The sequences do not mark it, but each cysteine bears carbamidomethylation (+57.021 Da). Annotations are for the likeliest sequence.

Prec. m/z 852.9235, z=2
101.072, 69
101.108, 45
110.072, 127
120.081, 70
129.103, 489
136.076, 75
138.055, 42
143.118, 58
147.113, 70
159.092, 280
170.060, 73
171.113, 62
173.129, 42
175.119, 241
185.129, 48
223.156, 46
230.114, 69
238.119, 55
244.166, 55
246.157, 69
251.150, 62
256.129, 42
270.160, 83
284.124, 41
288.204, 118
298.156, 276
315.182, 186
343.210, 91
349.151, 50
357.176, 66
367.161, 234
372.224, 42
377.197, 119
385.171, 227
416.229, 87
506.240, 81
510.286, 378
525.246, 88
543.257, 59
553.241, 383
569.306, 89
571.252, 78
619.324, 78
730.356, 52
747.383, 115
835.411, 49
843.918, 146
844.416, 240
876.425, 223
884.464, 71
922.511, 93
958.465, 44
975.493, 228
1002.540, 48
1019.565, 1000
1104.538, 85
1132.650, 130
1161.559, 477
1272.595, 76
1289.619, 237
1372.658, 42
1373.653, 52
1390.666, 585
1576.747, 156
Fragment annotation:
ion	m/z
y1 +R	175.119
y2 +A	246.157
y3 +M	377.197
y4 +E	506.240
y5 +L	619.324
y6 +Q	747.383
y7 +E	876.425
y8 +V	975.493
y9 +E	1104.538
y10 +G	1161.559
y11 +Q	1289.619
y12 +T	1390.666
y13 +W	1576.747
b2 +KW	315.182
b3 +T	416.229
b6 +QGE	730.356
b8 +VE	958.465
y11-NH3	1272.595
y12-H2O	1372.658
b2-NH3	298.156
a1	101.108
p-H2O(2+)	843.918
p-NH3(2+)	844.416
int(TQ)	230.114
int(VEQ)	357.176
imm. Q	101.072
imm. W	159.092
y12-H2O+i	1373.653
Putative IDs:
1. KWTQGEVEQLEMAR, almost certain
PTMs: none | Molecular formula: C73H117N21O24S | Precursor error: +1.4 ppm | Explained intensity: 48% | Bond coverage: 13 of 13 | Precursor neutral mass: 1703.832 Da

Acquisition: This one is from Homo sapiens. Recorded for this sample: material: kidney tissue; method: LC-MS/MS, Q Exactive HF. The protein sample was treated with trypsin for digestion. Spectra were acquired by HCD fragmentation.